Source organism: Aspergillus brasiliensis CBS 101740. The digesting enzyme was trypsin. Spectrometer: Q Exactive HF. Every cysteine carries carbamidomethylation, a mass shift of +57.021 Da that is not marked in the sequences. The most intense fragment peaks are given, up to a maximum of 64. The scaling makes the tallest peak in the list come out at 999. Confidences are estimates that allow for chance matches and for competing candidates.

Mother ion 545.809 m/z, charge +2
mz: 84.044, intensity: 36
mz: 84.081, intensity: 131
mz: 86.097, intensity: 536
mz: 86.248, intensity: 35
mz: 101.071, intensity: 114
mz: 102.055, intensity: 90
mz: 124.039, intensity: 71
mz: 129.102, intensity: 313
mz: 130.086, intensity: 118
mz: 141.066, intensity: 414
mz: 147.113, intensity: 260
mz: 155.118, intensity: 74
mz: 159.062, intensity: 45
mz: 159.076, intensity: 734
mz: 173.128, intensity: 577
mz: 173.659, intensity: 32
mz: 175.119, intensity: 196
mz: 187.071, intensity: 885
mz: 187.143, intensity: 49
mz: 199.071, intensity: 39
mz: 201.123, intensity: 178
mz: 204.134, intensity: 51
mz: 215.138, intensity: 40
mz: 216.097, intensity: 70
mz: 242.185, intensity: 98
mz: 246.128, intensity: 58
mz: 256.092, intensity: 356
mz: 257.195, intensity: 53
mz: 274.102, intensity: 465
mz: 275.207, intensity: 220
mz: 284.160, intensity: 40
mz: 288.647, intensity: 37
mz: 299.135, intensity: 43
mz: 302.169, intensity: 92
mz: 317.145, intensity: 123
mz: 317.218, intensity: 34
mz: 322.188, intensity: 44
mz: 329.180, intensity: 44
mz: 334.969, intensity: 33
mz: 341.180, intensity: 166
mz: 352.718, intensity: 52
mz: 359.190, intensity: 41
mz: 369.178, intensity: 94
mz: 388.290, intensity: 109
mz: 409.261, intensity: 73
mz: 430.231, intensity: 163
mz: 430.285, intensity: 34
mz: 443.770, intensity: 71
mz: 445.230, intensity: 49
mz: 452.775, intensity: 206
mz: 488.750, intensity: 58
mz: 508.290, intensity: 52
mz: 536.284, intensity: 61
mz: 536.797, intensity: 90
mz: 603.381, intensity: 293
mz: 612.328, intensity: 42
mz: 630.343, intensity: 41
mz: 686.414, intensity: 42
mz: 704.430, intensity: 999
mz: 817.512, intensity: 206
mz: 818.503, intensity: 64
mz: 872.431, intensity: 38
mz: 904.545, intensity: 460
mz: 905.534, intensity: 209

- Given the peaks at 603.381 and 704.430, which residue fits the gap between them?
  The two peaks differ by 101.049; this matches threonine (T), residue mass 101.048.

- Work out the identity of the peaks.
  84.04 -> E-H2O immonium, 84.08 -> K-NH3 immonium, 86.10 -> L/I immonium, 101.07 -> Q immonium, 102.06 -> E immonium, 129.10 -> y1-H2O, 130.09 -> y1-NH3, 147.11 -> y1, 159.08 -> a2, 173.13 -> int(SI-CO), 187.07 -> b2, 187.14 -> int(IT-CO), 201.12 -> int(SI), 215.14 -> int(IT), 216.10 -> int(SQ), 242.19 -> int(LK), 256.09 -> b3-H2O, 257.20 -> y2-H2O, 274.10 -> b3, 275.21 -> y2, 284.16 -> int(SIT-H2O), 299.14 -> int(TSQ-H2O), 302.17 -> int(SIT), 317.15 -> int(TSQ), 329.18 -> int(SQL), 352.72 -> y6++, 369.18 -> b4-H2O, 388.29 -> y3, 409.26 -> y7++, 430.23 -> int(ITSQ), 443.77 -> y8-H2O++, 452.78 -> y8++, 508.29 -> y9-H2O++, 536.80 -> p-H2O++, 603.38 -> y5, 686.41 -> y6-H2O, 704.43 -> y6, 817.51 -> y7, 904.55 -> y8

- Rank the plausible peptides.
  GESITSQLKK
Chance of being right: 99%

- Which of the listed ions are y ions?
  y1, y2, y3, y5, y6, y7 and y8.

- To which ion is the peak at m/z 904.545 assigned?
  m/z 904.545 = y8; the last 8 residues (SITSQLKK), charge 1+.

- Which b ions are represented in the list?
  b2 and b3.

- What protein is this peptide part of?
  Alcohol dehydrogenase-like N-terminal domain-containing protein (ASPBRDRAFT_45633, A0A1L9UCB3), residues 285 to 294.